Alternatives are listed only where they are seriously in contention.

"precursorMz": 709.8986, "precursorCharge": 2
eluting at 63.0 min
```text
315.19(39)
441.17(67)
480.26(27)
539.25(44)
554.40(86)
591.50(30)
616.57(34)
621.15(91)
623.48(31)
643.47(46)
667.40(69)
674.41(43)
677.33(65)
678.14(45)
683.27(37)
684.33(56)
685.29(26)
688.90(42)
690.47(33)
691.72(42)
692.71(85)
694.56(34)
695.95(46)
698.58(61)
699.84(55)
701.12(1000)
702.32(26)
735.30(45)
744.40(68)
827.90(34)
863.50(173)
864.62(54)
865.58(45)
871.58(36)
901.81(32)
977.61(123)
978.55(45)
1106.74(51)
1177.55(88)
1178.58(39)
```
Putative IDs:
#1 QIAENPVILYMK	99%
PTMs: none
Formula: C65H107N15O18S
Monoisotopic mass: 1417.7639 Da
Precursor error: +13.2 ppm
Share of listed intensity explained: 59%
Bond coverage: 7 of 11
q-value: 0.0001
Measured neutral mass: 1417.783 Da
Residues whose order the peaks leave open: Q1-I2, P6-V7, Y10-K12
Explained peaks: 701.12 [p-H2O++]; 863.50 [y7]; 977.61 [y8]; 1177.55 [y10]; 554.40 [y4]; 667.40 [y5]; 441.17 [y3]; 864.62 [y7 isotope]; 1106.74 [y9]; 735.30 [b7-NH3]; 539.25 [b5-NH3]; 1178.58 [y10 isotope]

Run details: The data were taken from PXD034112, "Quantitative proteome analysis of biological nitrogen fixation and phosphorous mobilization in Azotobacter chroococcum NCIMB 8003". The sample: organism: Azotobacter chroococcum; strain: NCIMB 8003; material: cells. The proteins were cleaved with trypsin. Which instrument and fragmentation? Orbitrap Fusion and CID. Low-resolution MS/MS; allow 0.5 m/z on fragment masses.